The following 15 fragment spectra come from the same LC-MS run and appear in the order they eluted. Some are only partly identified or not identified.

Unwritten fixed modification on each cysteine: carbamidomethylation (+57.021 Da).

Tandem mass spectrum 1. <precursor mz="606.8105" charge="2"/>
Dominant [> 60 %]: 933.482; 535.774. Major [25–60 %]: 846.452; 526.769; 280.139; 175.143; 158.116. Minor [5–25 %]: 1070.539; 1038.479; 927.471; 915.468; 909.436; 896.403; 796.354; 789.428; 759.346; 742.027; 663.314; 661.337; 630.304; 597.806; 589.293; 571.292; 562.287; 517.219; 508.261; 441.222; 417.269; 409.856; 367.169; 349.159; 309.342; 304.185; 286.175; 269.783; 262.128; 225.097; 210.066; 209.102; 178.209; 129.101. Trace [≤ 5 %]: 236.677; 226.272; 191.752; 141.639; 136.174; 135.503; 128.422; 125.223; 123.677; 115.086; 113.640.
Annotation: none made
What it could be: no peptide assigned

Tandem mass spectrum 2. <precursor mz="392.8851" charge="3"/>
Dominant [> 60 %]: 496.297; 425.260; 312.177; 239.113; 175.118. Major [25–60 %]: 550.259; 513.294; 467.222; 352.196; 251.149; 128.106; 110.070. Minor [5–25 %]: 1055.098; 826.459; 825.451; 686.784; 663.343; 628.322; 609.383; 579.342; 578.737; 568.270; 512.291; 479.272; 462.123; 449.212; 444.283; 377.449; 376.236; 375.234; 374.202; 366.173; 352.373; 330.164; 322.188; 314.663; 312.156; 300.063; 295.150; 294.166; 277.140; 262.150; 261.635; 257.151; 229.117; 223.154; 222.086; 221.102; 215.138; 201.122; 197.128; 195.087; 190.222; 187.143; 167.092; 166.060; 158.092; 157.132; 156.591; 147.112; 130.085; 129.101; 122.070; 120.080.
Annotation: 175.12 y1+, 312.18 y2+, 156.59 y2++, 425.26 y3+, 496.30 y4+, 609.38 y5+, 825.45 y7+, 239.11 b2+, 352.20 b3+, 467.22 b4+, 568.27 b5+, 158.09 y1-NH3+, 294.17 y2-H2O+, 295.15 y2-NH3+, 479.27 y4-NH3+, 221.10 b2-H2O+, 449.21 b4-H2O+, 550.26 b5-H2O+, 663.34 b6-H2O+, 187.14 int(TL-CO), 197.13 int(TL-H2O), 201.12 int(ID-CO), 215.14 int(TL), 223.15 int(HI-CO), 229.12 int(ID), 251.15 int(HI), 312.16 int(IDT-H2O), 322.19 int(AIH), 330.16 int(IDT), 366.17 int(HID), 110.07 imm H
What it could be:
#1 THIDTLAIHR (confidence 99%)

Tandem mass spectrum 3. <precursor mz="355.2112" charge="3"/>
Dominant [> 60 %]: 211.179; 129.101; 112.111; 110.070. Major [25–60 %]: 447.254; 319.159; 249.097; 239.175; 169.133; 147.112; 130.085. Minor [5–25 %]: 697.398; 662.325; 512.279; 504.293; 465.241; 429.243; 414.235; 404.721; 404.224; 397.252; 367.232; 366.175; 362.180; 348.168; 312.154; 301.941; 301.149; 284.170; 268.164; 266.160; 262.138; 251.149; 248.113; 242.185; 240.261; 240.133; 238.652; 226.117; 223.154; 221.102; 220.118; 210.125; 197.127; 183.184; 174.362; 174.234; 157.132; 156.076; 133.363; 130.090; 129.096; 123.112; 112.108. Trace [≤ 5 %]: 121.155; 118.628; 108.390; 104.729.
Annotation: 147.11 y1+, 262.14 y2+, 319.16 y3+, 447.25 y4+, 697.40 y6+, 239.18 b2+, 367.23 b3+, 504.29 b4+, 129.10 y1-H2O+, 130.09 y1-NH3+, 301.15 y3-H2O+, 429.24 y4-H2O+, 404.22 y7-H2O++, 404.72 y7-NH3++, 211.18 a2+, 223.15 int(HL-CO), 242.19 int(LK), 251.15 int(HL), 414.24 int(LKGD), 110.07 imm H
What it could be:
#1 (+26.02)-VLQHLKGDK (confidence 90%)

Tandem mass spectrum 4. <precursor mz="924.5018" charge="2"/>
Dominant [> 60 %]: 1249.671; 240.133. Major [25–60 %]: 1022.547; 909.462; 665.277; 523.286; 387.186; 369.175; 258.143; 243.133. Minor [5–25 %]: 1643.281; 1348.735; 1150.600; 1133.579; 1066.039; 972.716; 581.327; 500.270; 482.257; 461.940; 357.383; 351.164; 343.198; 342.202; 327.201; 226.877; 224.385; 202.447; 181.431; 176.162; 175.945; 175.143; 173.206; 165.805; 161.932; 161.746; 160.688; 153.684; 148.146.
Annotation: none made
What it could be: none found

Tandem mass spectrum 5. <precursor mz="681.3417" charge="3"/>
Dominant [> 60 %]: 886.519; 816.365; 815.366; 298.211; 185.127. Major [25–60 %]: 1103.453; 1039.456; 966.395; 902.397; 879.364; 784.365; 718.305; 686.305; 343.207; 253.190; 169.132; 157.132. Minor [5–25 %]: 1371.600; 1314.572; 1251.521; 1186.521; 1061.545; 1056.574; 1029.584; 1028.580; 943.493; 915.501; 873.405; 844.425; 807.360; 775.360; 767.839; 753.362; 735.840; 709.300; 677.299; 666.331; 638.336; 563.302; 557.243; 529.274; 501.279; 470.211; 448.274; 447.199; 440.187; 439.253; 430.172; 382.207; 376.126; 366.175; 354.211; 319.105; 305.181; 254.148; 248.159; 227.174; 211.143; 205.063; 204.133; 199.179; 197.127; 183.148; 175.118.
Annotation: 175.12 y1+, 343.21 y3+, 879.36 y7+, 440.19 y7++, 966.40 y8+, 1103.45 y9+, 718.31 y13++, 767.84 y14++, 816.37 y15++, 185.13 b2+, 298.21 b3+, 815.37 y7-CH4SO+, 902.40 y8-CH4SO+, 1039.46 y9-CH4SO+, 1186.52 y10-CH4SO+, 1314.57 y12-CH4SO+, 1371.60 y13-CH4SO+, 686.31 y13-CH4SO++, 709.30 y13-H2O++, 735.84 y14-CH4SO++, 784.37 y15-CH4SO++, 807.36 y15-H2O++, 157.13 a2+, 254.15 int(PVG), 382.21 int(PVGGA), 529.27 int(PVGGAF)
What it could be:
#1 ALILPVGGAFHSPM(+15.99)M(+31.99)EPAR (confidence 85%)

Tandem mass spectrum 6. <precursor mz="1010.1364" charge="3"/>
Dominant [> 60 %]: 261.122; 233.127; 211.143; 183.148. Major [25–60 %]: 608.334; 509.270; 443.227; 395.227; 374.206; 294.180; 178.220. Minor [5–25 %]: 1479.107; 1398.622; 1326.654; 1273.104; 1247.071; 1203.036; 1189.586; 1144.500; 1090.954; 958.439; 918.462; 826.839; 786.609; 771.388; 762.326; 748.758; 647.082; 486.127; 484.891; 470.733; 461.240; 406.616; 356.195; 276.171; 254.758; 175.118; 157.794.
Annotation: 294.18 y2+, 395.23 y3+, 509.27 y4+, 608.33 y5+, 771.39 y6+, 918.46 y7+, 1189.59 y9+, 1326.65 y10+, 958.44 y15++, 261.12 b2+, 374.21 b3+, 276.17 y2-H2O+, 1144.50 y18-NH3++, 356.20 b3-H2O+, 233.13 a2+, 183.15 int(PI-CO), 211.14 int(PI), 461.24 int(PIYS)
What it could be:
#1 YPIYSVQNFSCNDIHRDFYVNTFK picked at isotope +1 (confidence 90%)

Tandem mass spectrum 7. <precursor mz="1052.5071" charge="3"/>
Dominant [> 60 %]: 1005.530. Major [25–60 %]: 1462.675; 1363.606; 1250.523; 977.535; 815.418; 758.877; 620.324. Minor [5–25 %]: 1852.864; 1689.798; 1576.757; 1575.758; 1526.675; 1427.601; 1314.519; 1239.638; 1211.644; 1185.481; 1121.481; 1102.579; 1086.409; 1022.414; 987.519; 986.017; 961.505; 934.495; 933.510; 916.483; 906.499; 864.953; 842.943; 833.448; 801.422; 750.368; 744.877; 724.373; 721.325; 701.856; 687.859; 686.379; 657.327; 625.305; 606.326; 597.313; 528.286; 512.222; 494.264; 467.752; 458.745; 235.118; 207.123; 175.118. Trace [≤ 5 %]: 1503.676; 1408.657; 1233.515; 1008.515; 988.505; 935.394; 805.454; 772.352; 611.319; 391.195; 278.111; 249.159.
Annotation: 175.12 y1+, 721.33 y6+, 1086.41 y9+, 1185.48 y10+, 1314.52 y11+, 1427.60 y12+, 1526.68 y13+, 686.38 b6+, 833.45 b7+, 934.50 b8+, 467.75 b8++, 1005.53 b9+, 1102.58 b10+, 1239.64 b11+, 620.32 b11++, 701.86 b12++, 758.88 b13++, 815.42 b14++, 864.95 b15++, 986.02 b17++, 528.29 y5-CH4SO+, 657.33 y6-CH4SO+, 772.35 y7-CH4SO+, 1022.41 y9-CH4SO+, 1121.48 y10-CH4SO+, 1250.52 y11-CH4SO+, 1363.61 y12-CH4SO+, 1462.68 y13-CH4SO+, 1575.76 y14-CH4SO+, 1689.80 y15-CH4SO+, 1852.86 y16-CH4SO+, 916.48 b8-H2O+, 458.75 b8-H2O++, 987.52 b9-H2O+, 988.51 b9-NH3+, 494.26 b9-H2O++, 611.32 b11-H2O++, 750.37 b13-NH3++, 805.45 a7+, 906.50 a8+, 977.54 a9+, 1211.64 a11+, 207.12 int(PH-CO), 235.12 int(PH), 278.11 int(YN), 391.20 int(YNL), 512.22 int(PHYN), 625.31 int(PHYNL), 724.37 int(PHYNLV), 1576.76 y14-CH4SO+ isotope
What it could be:
#1 RLSESLFTAPHYNLVIEVSM(+31.99)DEAM(+15.99)QAR (confidence 90%)

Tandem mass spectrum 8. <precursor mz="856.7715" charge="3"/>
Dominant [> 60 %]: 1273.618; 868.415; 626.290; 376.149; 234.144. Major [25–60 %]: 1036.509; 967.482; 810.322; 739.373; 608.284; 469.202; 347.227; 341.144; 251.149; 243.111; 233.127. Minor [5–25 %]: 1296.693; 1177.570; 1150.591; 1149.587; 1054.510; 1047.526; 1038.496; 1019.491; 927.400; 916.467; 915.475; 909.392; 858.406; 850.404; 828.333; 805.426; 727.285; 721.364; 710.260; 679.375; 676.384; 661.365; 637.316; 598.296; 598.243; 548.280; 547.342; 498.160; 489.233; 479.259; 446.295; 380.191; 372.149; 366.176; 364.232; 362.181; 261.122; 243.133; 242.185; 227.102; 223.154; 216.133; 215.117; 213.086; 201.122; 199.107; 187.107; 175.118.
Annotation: 234.14 y2+, 347.23 y3+, 446.30 y4+, 547.34 y5+, 676.38 y6+, 805.43 y7+, 1047.53 y9+, 1273.62 y11+, 637.32 y11++, 915.48 y16++, 261.12 b2+, 376.15 b3+, 489.23 b4+, 626.29 b5+, 739.37 b6+, 868.42 b7+, 967.48 b8+, 1054.51 b9+, 216.13 y2-H2O+, 243.11 b2-H2O+, 608.28 b5-H2O+, 721.36 b6-H2O+, 850.40 b7-H2O+, 1036.51 b9-H2O+, 1149.59 b10-H2O+, 233.13 a2+, 598.30 a5+, 187.11 int(VS), 199.11 int(PE-CO), 201.12 int(SL), 223.15 int(IH-CO), 227.10 int(PE), 242.19 int(LK), 243.13 int(LE), 251.15 int(IH), 341.14 int(PEN), 362.18 int(HLE-H2O), 364.23 int(IHL), 366.18 int(DIH), 372.15 int(ENQ), 380.19 int(HLE), 469.20 int(PENQ), 479.26 int(DIHL), 598.24 int(PENQE), 727.29 int(PENQEE), 1150.59 b10-H2O+ isotope
What it could be:
#1 (+42.01)-AFDIHLEVSLKPENQEETVISK (confidence 90%)

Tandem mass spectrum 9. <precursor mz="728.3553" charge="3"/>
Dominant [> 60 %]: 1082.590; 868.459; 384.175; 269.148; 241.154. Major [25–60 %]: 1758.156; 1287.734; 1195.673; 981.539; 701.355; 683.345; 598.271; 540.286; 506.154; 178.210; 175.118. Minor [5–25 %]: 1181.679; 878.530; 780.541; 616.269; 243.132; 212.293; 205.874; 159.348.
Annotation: 175.12 y1+, 540.29 y4+, 868.46 y7+, 981.54 y8+, 1082.59 y9+, 1195.67 y10+, 269.15 b2+, 384.18 b3+, 598.27 b5+, 241.15 a2+, 243.13 int(EI), 506.15 int(DTCE)
What it could be:
#1 (+26.02)-IEDVDTCEITISQLLHDR (confidence 85%)

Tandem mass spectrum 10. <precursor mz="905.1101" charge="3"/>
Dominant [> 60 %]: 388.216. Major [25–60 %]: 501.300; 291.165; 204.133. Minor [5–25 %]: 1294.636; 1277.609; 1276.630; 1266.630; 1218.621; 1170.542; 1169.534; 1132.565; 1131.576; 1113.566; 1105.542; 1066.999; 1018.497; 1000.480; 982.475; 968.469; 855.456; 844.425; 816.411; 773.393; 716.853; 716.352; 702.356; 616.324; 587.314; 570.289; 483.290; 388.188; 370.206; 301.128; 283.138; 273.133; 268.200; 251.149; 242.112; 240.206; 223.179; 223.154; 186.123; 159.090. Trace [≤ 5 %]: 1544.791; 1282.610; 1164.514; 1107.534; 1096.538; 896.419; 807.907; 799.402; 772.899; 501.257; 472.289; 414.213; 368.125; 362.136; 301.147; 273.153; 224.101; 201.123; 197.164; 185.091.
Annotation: 204.13 y2+, 291.17 y3+, 388.22 y4+, 501.30 y5+, 616.32 y6+, 1169.53 y11+, 268.20 b2+, 472.29 b4+, 587.31 b5+, 773.39 b6+, 844.43 b7+, 1018.50 b9+, 1131.58 b10+, 1294.64 b11+, 716.35 b12++, 1544.79 b13+, 772.90 b13++, 816.41 b14++, 186.12 y2-H2O+, 273.15 y3-H2O+, 370.21 y4-H2O+, 483.29 y5-H2O+, 855.46 y9-CH4SO+, 1105.54 y11-CH4SO+, 1218.62 y12-CH4SO+, 570.29 b5-NH3+, 1000.48 b9-H2O+, 1113.57 b10-H2O+, 1276.63 b11-H2O+, 1277.61 b11-NH3+, 240.21 a2+, 185.09 int(PS), 201.12 int(SL), 223.15 int(HL-CO), 224.10 int(PSG-H2O), 242.11 int(PSG), 251.15 int(HL), 273.13 int(YH-CO), 301.13 int(YH), 362.14 int(M(+15.99)VD), 368.13 int(YGM(+15.99)), 414.21 int(LYH), 159.09 imm W, 716.85 b12++ isotope, 1170.54 y11+ isotope
What it could be:
#1 (+26.02)-KLGFDWASSLYHLSYGM(+15.99)VDLPSGK (confidence 90%)

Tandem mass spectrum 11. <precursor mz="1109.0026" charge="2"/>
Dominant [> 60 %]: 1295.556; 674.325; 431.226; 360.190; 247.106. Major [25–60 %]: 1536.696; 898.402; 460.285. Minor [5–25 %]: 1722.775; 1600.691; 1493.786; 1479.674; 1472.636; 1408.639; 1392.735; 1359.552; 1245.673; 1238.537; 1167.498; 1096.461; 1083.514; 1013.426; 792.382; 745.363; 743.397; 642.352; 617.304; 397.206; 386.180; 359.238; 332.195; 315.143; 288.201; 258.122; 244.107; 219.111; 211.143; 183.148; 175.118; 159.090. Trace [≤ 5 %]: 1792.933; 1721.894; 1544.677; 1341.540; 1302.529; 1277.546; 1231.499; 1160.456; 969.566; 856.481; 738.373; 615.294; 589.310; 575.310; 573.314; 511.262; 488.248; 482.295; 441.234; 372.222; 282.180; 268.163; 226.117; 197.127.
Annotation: 175.12 y1+, 288.20 y2+, 359.24 y3+, 460.29 y4+, 575.31 y5+, 738.37 y6+, 898.40 y7+, 1013.43 y8+, 1160.46 y9+, 1231.50 y10+, 1302.53 y11+, 1359.55 y12+, 1472.64 y13+, 1600.69 y15+, 247.11 b2+, 360.19 b3+, 431.23 b4+, 617.30 b5+, 674.33 b6+, 745.36 b7+, 1096.46 y9-CH4SO+, 1167.50 y10-CH4SO+, 1238.54 y11-CH4SO+, 1295.56 y12-CH4SO+, 1341.54 y12-H2O+, 1408.64 y13-CH4SO+, 1479.67 y14-CH4SO+, 1536.70 y15-CH4SO+, 1722.78 y16-CH4SO+, 219.11 a2+, 332.20 a3+, 589.31 a5+, 244.11 int(WG), 258.12 int(AW), 315.14 int(AWG), 386.18 int(AWGA), 159.09 imm W
What it could be:
#1 (+26.02)-YGIAWGAIGAAM(+15.99)DCYDTALR (confidence 90%)

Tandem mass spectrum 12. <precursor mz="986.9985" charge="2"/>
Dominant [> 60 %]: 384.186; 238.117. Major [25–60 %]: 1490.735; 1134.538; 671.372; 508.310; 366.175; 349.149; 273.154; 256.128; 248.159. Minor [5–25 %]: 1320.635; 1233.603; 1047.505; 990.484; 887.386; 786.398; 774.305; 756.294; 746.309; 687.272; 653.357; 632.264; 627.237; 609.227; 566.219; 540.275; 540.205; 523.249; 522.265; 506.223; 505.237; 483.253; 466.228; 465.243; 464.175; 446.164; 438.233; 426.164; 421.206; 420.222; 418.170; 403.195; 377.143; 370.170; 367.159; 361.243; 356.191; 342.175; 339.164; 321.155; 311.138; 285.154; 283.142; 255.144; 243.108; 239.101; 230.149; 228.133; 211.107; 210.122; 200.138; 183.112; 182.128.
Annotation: 248.16 y2+, 361.24 y3+, 508.31 y4+, 671.37 y5+, 786.40 y6+, 990.48 y8+, 1047.51 y9+, 1134.54 y10+, 1233.60 y11+, 1320.64 y12+, 1490.74 y14+, 256.13 b2+, 384.19 b3+, 483.25 b4+, 540.28 b5+, 653.36 b6+, 230.15 y2-H2O+, 238.12 b2-H2O+, 239.10 b2-NH3+, 366.18 b3-H2O+, 367.16 b3-NH3+, 465.24 b4-H2O+, 466.23 b4-NH3+, 522.27 b5-H2O+, 523.25 b5-NH3+, 228.13 a2+, 356.19 a3+, 243.11 int(NQ), 283.14 int(YF-CO), 285.15 int(QVG), 311.14 int(YF), 342.18 int(NQV), 349.15 int(SGGF), 377.14 int(GGFD), 426.16 int(FDY)
What it could be:
#1 (+42.01)-VNQVGLSVSGGFDYFITK (confidence 25%)

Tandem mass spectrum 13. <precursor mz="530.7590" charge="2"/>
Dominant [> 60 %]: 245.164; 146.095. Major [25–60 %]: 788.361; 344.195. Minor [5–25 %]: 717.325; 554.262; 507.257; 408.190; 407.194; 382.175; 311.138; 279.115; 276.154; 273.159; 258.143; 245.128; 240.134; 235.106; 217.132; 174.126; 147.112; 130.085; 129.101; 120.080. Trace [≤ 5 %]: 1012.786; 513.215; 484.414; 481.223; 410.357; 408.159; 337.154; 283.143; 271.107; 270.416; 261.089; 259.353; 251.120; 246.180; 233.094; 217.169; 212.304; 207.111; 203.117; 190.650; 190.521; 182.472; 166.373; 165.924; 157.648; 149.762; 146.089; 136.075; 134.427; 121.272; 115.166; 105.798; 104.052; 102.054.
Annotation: 147.11 y1+, 276.15 y2+, 407.19 y3+, 554.26 y4+, 717.33 y5+, 788.36 y6+, 273.16 b2+, 344.20 b3+, 507.26 b4+, 129.10 y1-H2O+, 130.09 y1-NH3+, 258.14 y2-H2O+, 245.16 a2+, 207.11 int(AY-CO), 233.09 int(ME-CO), 235.11 int(AY), 251.12 int(FM-CO), 261.09 int(ME), 279.12 int(FM), 283.14 int(YF-CO), 311.14 int(YF), 382.18 int(FAY), 408.16 int(FME), 513.22 int(AYFM), 102.05 imm E, 104.05 imm M, 120.08 imm F, 136.08 imm Y
What it could be:
#1 (+26.02)-VFAYFMEK (confidence 85%)

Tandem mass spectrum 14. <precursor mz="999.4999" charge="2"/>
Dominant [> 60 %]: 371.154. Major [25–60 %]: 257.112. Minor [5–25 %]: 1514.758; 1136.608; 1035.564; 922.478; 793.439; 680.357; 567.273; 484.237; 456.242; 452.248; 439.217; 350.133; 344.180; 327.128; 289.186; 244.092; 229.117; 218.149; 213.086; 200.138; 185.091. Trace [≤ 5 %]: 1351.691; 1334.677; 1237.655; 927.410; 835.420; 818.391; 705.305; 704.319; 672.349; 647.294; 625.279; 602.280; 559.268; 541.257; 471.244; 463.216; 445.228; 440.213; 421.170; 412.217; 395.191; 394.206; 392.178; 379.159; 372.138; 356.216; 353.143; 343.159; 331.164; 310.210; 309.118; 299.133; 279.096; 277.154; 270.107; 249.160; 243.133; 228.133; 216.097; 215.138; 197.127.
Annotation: 218.15 y2+, 289.19 y3+, 452.25 y4+, 567.27 y5+, 680.36 y6+, 793.44 y7+, 922.48 y8+, 1035.56 y9+, 1136.61 y10+, 1237.66 y11+, 1351.69 y12+, 1514.76 y13+, 257.11 b2+, 371.15 b3+, 484.24 b4+, 647.29 b5+, 200.14 y2-H2O+, 1334.68 y12-NH3+, 353.14 b3-H2O+, 229.12 a2+, 343.16 a3+, 456.24 a4+, 197.13 int(TL-H2O), 215.14 int(TL), 216.10 int(NT), 228.13 int(NI), 243.13 int(LE), 244.09 int(EN), 249.16 int(IY-CO), 277.15 int(IY), 279.10 int(DY), 344.18 int(TLE), 350.13 int(DYA), 356.22 int(LEI), 379.16 int(YNT), 392.18 int(IDY), 421.17 int(DYAA), 445.23 int(TTLE), 463.22 int(IDYA), 471.24 int(EIID)
What it could be:
#1 (+26.02)-TENIYNTTLEIIDYAAK (confidence 85%)

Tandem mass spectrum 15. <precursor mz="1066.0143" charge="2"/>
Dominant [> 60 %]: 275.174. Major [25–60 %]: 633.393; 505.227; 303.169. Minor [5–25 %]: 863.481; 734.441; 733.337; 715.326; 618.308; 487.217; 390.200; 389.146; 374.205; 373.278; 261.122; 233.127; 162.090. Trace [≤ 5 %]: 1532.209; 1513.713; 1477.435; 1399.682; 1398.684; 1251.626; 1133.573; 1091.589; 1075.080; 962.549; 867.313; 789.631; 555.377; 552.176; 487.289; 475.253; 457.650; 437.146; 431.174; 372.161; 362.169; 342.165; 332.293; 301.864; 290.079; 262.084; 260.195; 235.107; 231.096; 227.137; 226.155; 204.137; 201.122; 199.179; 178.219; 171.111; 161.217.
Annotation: 260.20 y2+, 373.28 y3+, 633.39 y5+, 734.44 y6+, 863.48 y7+, 962.55 y8+, 1091.59 y9+, 1251.63 y10+, 1398.68 y11+, 1513.71 y12+, 303.17 b2+, 390.20 b3+, 505.23 b4+, 618.31 b5+, 733.34 b6+, 487.22 b4-H2O+, 715.33 b6-H2O+, 162.09 a1+, 275.17 a2+, 201.12 int(LS), 231.10 int(ET), 233.13 int(PY-CO), 261.12 int(PY), 262.08 int(CE-CO), 290.08 int(CE), 362.17 int(TPY), 374.21 int(PYL), 389.15 int(CEV), 431.17 int(SDLD), 437.15 int(FCE), 475.25 int(TPYL), 487.29 int(PYLI), 552.18 int(DFCE), 1399.68 y11+ isotope
What it could be:
#1 (+26.02)-YLSDLDFCEVETPYLIK (confidence 90%)

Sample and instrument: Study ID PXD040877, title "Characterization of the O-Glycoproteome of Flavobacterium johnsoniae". The sample is from Flavobacterium johnsoniae UW101. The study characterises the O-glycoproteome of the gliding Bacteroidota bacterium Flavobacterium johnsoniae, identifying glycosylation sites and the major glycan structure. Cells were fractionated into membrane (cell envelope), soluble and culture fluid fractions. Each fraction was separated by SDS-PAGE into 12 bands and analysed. Conditions of this sample: strain: UW101; material: soluble fraction; extract: SDS-PAGE gel bands, trypsin digest. Proteolytic enzyme: trypsin. MS instrument: Orbitrap Fusion Lumos.